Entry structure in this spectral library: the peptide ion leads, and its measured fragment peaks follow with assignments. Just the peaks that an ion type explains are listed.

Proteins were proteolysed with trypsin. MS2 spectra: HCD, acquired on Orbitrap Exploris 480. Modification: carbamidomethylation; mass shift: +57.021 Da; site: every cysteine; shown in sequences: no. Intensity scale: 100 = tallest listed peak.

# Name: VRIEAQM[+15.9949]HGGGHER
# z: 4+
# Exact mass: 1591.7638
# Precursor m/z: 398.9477
[101.071,21] imm Q
[102.055,21] imm E
[110.071,90] imm H
[112.087,6] imm R-NH3
[120.081,9] b2-NH3++
[158.092,23] y1-NH3+
[175.119,52] y1+
[221.115,14] y3++
[239.150,19] b2-NH3+
[249.655,10] b4++
[250.453,22] y7+++
[256.177,19] b2+
[278.135,9] y5++
[286.151,6] y2-H2O+
[304.161,25] y2+
[306.646,32] y6++
[369.261,11] b3+
[375.175,58] y7++
[382.948,100] p-CH4SO++++
[383.199,56] p-CH4SO++++ 13C
[394.694,15] p-NH3++++
[394.943,6] p-NH3++++ 13C
[416.693,20] y8-CH4SO++
[441.221,6] y3+
[448.693,8] y8++
[470.308,6] a4+
[498.304,40] b4+
[504.209,15] y9-NH3++
[541.347,7] a5+
[555.262,12] y5+
[569.341,34] b5+
[612.285,45] y6+
[697.399,18] b6+
[749.344,9] y7+
Confidence: 0.99

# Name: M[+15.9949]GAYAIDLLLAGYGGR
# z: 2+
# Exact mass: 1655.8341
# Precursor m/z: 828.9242
[136.076,10] imm Y
[141.066,5] b2-CH4SO+
[175.119,4] y1+
[177.069,5] a2+
[205.064,78] b2+
[207.113,2] int AY-CO
[212.103,11] b3-CH4SO+
[232.140,2] y2+
[235.108,2] int AY
[248.106,22] a3+
[258.090,4] b3-H2O+
[272.135,2] y3-NH3+
[276.101,81] b3+
[289.162,13] y3+
[292.129,3] int GAY
[306.145,2] int AYA
[342.201,1] int IDL
[363.166,8] int GAYA
[375.165,3] b4-CH4SO+
[411.169,10] a4+
[413.239,2] int AIDL
[439.165,18] b4+
[446.203,18] b5-CH4SO+
[452.226,6] y4+
[455.288,1] int IDLL
[463.218,3] int YAID
[482.206,11] a5+
[492.187,1] b5-H2O+
[509.247,38] y5+
[510.201,29] b5+
[559.288,9] b6-CH4SO+
[580.284,45] y6+
[595.291,5] a6+
[605.277,1] b6-H2O+
[623.286,9] b6+
[674.316,2] b7-CH4SO+
[693.367,45] y7+
[720.303,2] b7-H2O+
[738.312,8] b7+
[787.397,2] b8-CH4SO+
[806.452,36] y8+
[819.921,2] p-H2O++
[833.388,2] b8-H2O+
[851.394,7] b8+
[900.484,2] b9-CH4SO+
[919.537,33] y9+
[964.480,4] b9+
[1017.538,2] y10-NH3+
[1034.562,100] y10+
[1077.567,2] b10+
[1147.647,77] y11+
[1218.684,71] y12+
[1381.747,59] y13+
[1452.794,4] y14+
[1509.812,4] y15+
Confidence: 0.99

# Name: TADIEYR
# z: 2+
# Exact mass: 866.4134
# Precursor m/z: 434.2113
[102.055,16] imm E
[112.087,2] imm R-NH3
[136.076,4] imm Y
[145.097,100] a2+
[155.081,3] b2-H2O+
[157.109,3] y1-H2O+
[158.092,11] y1-NH3+
[159.077,7] int AD-CO
[173.092,41] b2+
[175.119,98] y1+
[187.072,2] int AD
[201.124,9] int DI-CO
[229.119,2] int DI
[270.109,9] b3-H2O+
[288.119,15] b3+
[321.156,5] y2-NH3+
[338.182,25] y2+
[467.225,18] y3+
[580.303,28] y4+
[678.315,2] y5-NH3+
[695.336,91] y5+
[748.365,2] y6-H2O+
[766.371,18] y6+
Confidence: 0.90

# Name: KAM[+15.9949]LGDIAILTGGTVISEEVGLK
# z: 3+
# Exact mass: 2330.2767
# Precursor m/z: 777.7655
[102.055,4] imm E
[129.102,18] y1-H2O+
[130.086,5] y1-NH3+
[147.113,14] y1+
[159.076,5] int TG
[173.128,5] int TV-CO
[185.129,3] int IA
[185.165,5] int VI-CO
[187.144,5] int LT-CO
[197.129,5] int LT-H2O
[198.087,3] int TGG-H2O
[199.181,4] int IL-CO
[201.123,8] int TV
[213.160,3] int VI
[215.139,8] int LT
[216.098,8] int TGG
[227.176,3] int IL
[260.197,4] y2+
[317.145,4] int TGGT
[317.218,17] y3+
[373.200,3] b7++
[408.718,16] b8++
[416.287,12] y4+
[465.259,15] b9++
[521.802,12] b10++
[545.330,8] y5+
[563.321,7] b11-H2O++
[572.326,17] b11++
[591.831,8] b12-H2O++
[629.349,4] b13++
[632.308,7] b6+
[636.348,6] y13-H2O++
[670.866,10] b14-H2O++
[674.373,14] y6+
[692.890,4] y14-H2O++
[693.390,4] y14-H2O++ 13C
[720.400,6] b15-H2O++
[745.392,19] b7+
[752.432,5] b8-CH4SO+
[761.404,55] y7+
[772.098,5] p-NH3+++
[816.428,81] b8+
[865.515,10] b9-CH4SO+
[874.489,80] y8+
[901.517,4] a9+
[929.513,100] b9+
[973.558,24] y9+
[978.601,5] b10-CH4SO+
[1042.598,30] b10+
[1074.606,11] y10+
[1131.627,20] y11+
[1143.642,5] b11+
[1170.636,14] y12-H2O+
[1188.647,38] y12+
[1257.686,3] b13+
[1271.683,13] y13-H2O+
[1289.695,27] y13+
[1340.727,8] b14-H2O+
[1384.773,6] y14-H2O+
[1402.785,6] y14+
Confidence: 0.99